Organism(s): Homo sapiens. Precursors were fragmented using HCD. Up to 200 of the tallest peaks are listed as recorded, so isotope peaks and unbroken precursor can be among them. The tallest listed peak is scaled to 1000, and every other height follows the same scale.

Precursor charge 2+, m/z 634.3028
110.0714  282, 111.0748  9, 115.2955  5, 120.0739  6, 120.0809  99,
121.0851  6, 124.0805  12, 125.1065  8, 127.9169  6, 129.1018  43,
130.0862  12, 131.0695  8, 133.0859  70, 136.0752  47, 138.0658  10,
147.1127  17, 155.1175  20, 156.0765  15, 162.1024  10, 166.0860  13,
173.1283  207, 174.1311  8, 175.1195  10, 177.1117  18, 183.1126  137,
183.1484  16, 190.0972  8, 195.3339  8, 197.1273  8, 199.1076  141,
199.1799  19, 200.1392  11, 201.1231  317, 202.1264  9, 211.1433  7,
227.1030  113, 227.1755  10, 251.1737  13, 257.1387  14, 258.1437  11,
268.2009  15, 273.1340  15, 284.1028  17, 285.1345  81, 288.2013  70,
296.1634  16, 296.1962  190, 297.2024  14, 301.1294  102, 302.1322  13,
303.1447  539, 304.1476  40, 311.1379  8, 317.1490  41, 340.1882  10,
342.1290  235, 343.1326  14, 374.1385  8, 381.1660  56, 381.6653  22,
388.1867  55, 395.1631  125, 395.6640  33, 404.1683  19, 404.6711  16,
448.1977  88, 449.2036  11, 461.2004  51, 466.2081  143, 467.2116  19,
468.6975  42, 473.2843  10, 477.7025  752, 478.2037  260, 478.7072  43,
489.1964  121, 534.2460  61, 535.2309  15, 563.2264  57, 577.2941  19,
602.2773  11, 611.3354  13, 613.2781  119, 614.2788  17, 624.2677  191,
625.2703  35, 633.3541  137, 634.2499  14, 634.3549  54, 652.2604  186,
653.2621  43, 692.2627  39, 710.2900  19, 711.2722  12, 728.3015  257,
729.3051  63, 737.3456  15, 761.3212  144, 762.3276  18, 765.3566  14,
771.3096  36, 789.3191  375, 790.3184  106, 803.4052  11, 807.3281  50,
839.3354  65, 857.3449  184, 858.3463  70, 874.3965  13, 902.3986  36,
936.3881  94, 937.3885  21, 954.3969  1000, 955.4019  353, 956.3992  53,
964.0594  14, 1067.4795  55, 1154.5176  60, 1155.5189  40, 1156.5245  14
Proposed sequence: LSLPEDFYHF (99%)
Theoretical neutral mass: 1266.5921 Da
Intensity explained: 80%
Observed mass: 1266.591 Da
Matched peaks: 110.0714 (immonium H) | 111.0748 (immonium H M+1) | 120.0809 (immonium F) | 121.0851 (immonium F M+1) | 136.0752 (immonium Y) | 166.0860 (y1) | 173.1283 (a2) | 174.1311 (a2 M+1) | 183.1126 (b2-H2O) | 183.1484 (LP-CO internal) | 199.1076 (PE-CO internal) | 201.1231 (b2) | 202.1264 (b2 M+1) | 211.1433 (LP internal) | 227.1030 (PE internal) | 273.1340 (YH-CO internal) | 285.1345 (y2-H2O) | 296.1962 (b3-H2O) | 297.2024 (b3-H2O M+1) | 301.1294 (YH internal) | 302.1322 (YH internal M+1) | 303.1447 (y2) | 304.1476 (y2 M+1) | 311.1379 (FY internal) | 340.1882 (LPE internal) | 342.1290 (PED internal) | 343.1326 (PED internal M+1) | 448.1977 (y3-H2O) | 449.2036 (y3-H2O M+1) | 466.2081 (y3) | 467.2116 (y3 M+1) | 468.6975 (y7-H2O++) | 477.7025 (y7++) | 478.2037 (y7++ M+1) | 478.7072 (y7++ M+2) | 489.1964 (PEDF internal) | 534.2460 (y8++) | 563.2264 (DFYH internal) | 613.2781 (y4) | 614.2788 (y4 M+1) | 652.2604 (PEDFY internal) | 653.2621 (PEDFY internal M+1) | 710.2900 (y5-H2O) | 728.3015 (y5) | 729.3051 (y5 M+1) | 789.3191 (PEDFYH internal) | 790.3184 (PEDFYH internal M+1) | 839.3354 (y6-H2O) | 857.3449 (y6) | 858.3463 (y6 M+1) | 936.3881 (y7-H2O) | 937.3885 (y7-H2O M+1) | 954.3969 (y7) | 955.4019 (y7 M+1) | 956.3992 (y7 M+2) | 1067.4795 (y8) | 1154.5176 (y9) | 1155.5189 (y9 M+1) | 1156.5245 (y9 M+2)